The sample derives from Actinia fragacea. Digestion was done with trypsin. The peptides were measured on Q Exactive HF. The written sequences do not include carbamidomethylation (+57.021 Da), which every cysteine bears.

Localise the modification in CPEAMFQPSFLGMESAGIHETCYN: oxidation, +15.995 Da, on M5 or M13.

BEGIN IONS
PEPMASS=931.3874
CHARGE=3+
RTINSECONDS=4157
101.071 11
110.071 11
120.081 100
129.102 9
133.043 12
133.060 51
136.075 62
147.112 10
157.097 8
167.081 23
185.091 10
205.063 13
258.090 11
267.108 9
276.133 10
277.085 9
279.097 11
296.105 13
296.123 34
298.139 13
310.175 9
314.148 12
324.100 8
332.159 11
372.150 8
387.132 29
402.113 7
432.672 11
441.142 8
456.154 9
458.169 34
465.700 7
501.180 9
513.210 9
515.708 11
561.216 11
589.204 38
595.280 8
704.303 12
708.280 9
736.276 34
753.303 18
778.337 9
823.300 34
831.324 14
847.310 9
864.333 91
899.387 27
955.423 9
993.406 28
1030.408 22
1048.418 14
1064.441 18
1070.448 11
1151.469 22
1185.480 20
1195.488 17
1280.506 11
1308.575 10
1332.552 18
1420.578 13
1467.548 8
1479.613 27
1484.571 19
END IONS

Site = M13; peptide = CPEAMFQPSFLGM[+15.9949]ESAGIHETCYN. The ion evidence from b5 at 589.204, b6 at 736.276 and b7 at 864.333 matches a modified M13 and not a modification on M5.

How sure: 0.99
Annotated peaks:
101.07 immonium Q
110.07 immonium H
120.08 immonium F
133.04 a1
133.06 y1
136.08 immonium Y
157.10 int PS-CO
167.08 int PS-H2O
185.09 int PS
205.06 int GM[+15.9949]
258.09 b2
267.11 int HE
276.13 int FQ
277.09 int M[+15.9949]E
279.10 y2-NH3
296.11 int CY-CO
296.12 y2
298.14 int PEA
314.15 int PSF-H2O
324.10 int CY
332.16 int PSF
387.13 b3
456.15 y3
458.17 b4
561.22 a5
589.20 b5
704.30 int PEAMFQ
708.28 a6
736.28 b6
823.30 y6
847.31 b7-NH3
864.33 b7
993.41 y8
1030.41 b9-H2O
1048.42 b9
1064.44 y9
1151.47 y10
1195.49 b10
1280.51 y11
1308.58 b11
1420.58 y13-CH4SO
1467.55 y13-NH3
1484.57 y13